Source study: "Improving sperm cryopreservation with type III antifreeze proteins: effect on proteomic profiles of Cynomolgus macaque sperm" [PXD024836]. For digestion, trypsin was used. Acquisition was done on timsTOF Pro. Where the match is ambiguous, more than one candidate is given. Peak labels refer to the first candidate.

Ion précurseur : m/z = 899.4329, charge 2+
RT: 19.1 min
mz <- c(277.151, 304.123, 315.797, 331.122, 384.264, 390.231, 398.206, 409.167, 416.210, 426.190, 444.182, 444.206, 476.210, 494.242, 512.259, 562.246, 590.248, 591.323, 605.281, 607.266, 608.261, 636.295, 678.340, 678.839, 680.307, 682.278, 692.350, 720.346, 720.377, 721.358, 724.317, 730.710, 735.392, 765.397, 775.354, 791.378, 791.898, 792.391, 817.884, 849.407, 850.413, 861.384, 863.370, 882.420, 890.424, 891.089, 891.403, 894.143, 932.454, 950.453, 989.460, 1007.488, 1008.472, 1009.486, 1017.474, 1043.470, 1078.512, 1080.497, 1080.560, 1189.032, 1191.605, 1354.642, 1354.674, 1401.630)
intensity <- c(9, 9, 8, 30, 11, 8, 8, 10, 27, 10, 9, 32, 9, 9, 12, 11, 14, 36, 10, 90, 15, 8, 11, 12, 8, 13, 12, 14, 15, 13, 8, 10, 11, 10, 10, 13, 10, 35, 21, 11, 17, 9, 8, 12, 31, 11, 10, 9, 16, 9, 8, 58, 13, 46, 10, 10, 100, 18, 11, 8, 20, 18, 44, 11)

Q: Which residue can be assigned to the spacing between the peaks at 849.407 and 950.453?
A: The peaks are 101.046 apart, matching threonine (T) with residue mass 101.048.

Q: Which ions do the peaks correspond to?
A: b(10)+ 1078.512, b(5)+ 607.266, y(9)+ 1007.488, y(12)+ 1354.674, y(5)+ 591.323, b(4)+ 444.206, precursor-H2O++ 890.424, b(3)+ 331.122, a(4)+ 416.210, b(15)-NH3++ 817.884, y(11)+ 1191.605, b(9)-NH3+ 932.454, y(6)+ 720.377, b(5)-NH3+ 590.248, b(6)+ 720.346, b(7)+ 791.378, y(7)+ 849.407, b(13)+ 1401.630, b(4)-H2O+ 426.190, internal-IY 277.151, y(8)+ 950.453, y(9)-H2O+ 989.460

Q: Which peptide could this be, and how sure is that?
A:
1) DTNIYLAGTEEGHIHK	99%

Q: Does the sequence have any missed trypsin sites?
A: The peptide contains none.

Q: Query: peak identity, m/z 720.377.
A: You are looking at y(6)+ at m/z 720.377, which corresponds to the last 6 residues (EGHIHK), charge 1+.

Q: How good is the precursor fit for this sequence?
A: Theoretical m/z = 899.4419, thus error = -10.1 ppm.

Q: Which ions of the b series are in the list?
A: b3, b4, b5, b6, b7, b10 and b13.